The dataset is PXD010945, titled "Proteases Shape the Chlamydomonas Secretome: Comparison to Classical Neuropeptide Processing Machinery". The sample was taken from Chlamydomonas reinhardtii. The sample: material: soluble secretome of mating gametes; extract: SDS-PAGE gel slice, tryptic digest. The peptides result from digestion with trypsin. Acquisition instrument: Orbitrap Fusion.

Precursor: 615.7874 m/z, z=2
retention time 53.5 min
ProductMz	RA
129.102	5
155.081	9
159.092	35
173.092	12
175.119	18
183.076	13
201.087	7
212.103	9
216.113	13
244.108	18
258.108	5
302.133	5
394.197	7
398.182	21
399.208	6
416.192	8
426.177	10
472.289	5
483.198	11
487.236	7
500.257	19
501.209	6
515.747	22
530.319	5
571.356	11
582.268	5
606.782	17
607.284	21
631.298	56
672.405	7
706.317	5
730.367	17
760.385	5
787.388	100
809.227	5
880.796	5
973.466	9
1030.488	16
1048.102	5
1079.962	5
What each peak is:
159.09  imm W
173.09  a2
175.12  y1
183.08  b2-H2O
201.09  b2
216.11  internal GW-CO
244.11  internal GW
258.11  b3
394.20  y7²⁺
399.21  y3
426.18  b4-H2O
483.20  b5-H2O
487.24  y8²⁺
500.26  y4
501.21  b5
515.75  y9²⁺
582.27  b6-H2O
606.78  p-H2O²⁺
607.28  p-H2O²⁺+i
631.30  y5
730.37  y6
787.39  y7
973.47  y8
1030.49  y9
Possible identities: {"EAGWGVMTSHR": "99%"}
Elemental formula: C52H79N17O16S
Error: -0.7 ppm
Bond coverage: 8 of 10
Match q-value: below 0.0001
Stretches of unproven order: E1-A2, S9-H10